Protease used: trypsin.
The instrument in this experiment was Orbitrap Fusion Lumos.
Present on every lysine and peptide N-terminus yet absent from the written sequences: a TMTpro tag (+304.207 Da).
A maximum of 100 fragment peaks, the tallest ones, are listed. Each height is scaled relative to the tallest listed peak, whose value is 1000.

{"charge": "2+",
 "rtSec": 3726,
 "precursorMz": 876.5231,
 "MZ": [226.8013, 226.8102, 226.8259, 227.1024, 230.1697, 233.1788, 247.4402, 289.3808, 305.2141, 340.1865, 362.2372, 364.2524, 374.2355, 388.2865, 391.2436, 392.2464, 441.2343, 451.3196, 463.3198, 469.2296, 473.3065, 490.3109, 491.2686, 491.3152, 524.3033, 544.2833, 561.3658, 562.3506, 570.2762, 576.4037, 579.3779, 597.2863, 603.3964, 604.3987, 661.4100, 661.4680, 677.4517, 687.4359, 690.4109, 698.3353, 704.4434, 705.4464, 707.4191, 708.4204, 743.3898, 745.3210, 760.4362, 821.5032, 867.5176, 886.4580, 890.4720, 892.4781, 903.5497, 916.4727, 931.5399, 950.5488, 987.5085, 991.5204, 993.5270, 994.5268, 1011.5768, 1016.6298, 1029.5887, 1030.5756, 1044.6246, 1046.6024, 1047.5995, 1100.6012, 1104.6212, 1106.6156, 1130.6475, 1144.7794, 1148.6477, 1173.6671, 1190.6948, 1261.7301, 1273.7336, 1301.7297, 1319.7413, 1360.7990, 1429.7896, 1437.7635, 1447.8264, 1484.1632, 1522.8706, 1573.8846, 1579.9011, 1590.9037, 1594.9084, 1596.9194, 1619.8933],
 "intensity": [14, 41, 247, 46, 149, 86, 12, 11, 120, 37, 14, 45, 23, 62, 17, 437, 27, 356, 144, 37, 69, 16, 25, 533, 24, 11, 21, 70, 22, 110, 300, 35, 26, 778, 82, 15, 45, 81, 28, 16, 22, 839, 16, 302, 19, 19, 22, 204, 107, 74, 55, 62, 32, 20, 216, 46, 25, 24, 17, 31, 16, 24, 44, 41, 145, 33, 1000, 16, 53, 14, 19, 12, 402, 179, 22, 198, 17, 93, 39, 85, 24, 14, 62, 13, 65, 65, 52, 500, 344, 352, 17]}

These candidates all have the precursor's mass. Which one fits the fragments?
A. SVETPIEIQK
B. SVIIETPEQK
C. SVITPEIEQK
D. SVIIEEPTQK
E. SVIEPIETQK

Choice C, SVITPEIEQK.

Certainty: near certain
Peak assignments: 1047.5995 (y6), 705.4464 (b4), 604.3987 (b3), 491.3152 (b2), 392.2464 (b1), 1148.6477 (y7), 451.3196 (y1), 708.4204 (y3), 579.3779 (y2), 931.5399 (b6), 821.5032 (y4), 1261.7301 (y8), 1173.6671 (b8), 1044.6246 (b7), 463.3198 (a2), 305.2141 (cleaved tag), 576.4037 (a3), 867.5176 (prec-H2O^2), 1301.7297 (b9), 1360.7990 (y9), 687.4359 (b4-H2O), 562.3506 (y2-NH3), 473.3065 (b2-H2O), 950.5488 (y5), 227.1024 (int PE), 364.2524 (a1), 677.4517 (a4), 1029.5887 (y6-H2O), 1030.5756 (y6-NH3), 340.1865 (int PEI), 469.2296 (int PEIE), 597.2863 (int PEIEQ), 903.5497 (a6), 690.4109 (y3-H2O), 441.2343 (int ITPE), 1016.6298 (a7), 524.3033 (y6^2), 561.3658 (y2-H2O), 1273.7336 (a9)